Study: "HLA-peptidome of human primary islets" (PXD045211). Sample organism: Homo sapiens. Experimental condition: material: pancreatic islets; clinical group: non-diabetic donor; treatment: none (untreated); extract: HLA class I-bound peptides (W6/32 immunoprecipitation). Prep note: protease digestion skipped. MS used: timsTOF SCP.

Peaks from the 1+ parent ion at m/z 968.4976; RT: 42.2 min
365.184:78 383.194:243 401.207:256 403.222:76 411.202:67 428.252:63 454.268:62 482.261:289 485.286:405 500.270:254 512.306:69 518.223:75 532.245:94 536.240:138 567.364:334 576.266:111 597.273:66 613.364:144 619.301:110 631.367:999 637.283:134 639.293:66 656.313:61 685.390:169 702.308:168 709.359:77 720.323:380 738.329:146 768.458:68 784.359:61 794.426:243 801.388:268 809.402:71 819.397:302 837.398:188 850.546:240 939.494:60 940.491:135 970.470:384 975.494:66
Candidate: SSYPTTTVL
Confidence: very high, 99%
Other candidates: none close
Mods: none
Elemental formula: C43H69N9O16
Mass error: +4.2 ppm
Matched intensity: 45%
Bond coverage: 6 of 8
Protein match: Probable E3 ubiquitin-protein ligase HERC1 (HERC1, Q15751)
Precursor neutral mass: 967.490 Da
Order not shown by the fragments: P4-T5
Ions assigned:
* 631.37 = y6
* 794.43 = y7
* 536.24 = b5
* 637.28 = b6
* 738.33 = b7
* 837.40 = b8
* 518.22 = b5-H2O
* 720.32 = b7-H2O
* 819.40 = b8-H2O
* 809.40 = a8
* 401.21 = int PTTT
* 403.22 = int TTTV
* 500.27 = int PTTTV